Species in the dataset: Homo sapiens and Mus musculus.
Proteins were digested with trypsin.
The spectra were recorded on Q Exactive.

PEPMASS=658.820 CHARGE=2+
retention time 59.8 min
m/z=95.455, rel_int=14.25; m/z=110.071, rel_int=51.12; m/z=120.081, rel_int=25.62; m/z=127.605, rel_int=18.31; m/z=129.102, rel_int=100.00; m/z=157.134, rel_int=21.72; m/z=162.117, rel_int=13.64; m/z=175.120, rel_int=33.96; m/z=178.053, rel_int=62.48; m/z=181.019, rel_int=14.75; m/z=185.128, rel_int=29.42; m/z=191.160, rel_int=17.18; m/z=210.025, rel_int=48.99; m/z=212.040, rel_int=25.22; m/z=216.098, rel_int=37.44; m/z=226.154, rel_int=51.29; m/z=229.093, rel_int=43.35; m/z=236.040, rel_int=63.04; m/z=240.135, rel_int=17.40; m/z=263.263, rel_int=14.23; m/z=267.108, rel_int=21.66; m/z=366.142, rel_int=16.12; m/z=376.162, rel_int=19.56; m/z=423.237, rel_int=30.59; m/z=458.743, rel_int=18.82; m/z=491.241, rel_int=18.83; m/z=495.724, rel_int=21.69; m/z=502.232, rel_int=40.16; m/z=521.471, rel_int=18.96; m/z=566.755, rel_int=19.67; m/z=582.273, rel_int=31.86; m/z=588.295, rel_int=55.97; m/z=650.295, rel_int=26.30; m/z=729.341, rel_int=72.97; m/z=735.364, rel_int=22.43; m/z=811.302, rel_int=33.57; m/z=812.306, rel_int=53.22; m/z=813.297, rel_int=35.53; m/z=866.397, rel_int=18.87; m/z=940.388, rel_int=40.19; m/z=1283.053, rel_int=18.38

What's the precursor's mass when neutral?
The value is 1315.625 Da, the product of (m/z − 1.00728) and 2.

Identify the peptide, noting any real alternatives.
LAEHMFPKSQE (prob. 99%)

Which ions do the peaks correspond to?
{"729.341": "b6", "588.295": "y5", "110.071": "immonium H", "502.232": "y8++", "582.273": "b5", "185.128": "b2", "650.295": "p-NH3++", "120.081": "immonium F", "735.364": "y6", "157.134": "a2", "566.755": "y9++", "866.397": "y7", "491.241": "y4"}

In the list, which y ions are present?
y4, y5, y6, y7, y8 and y9.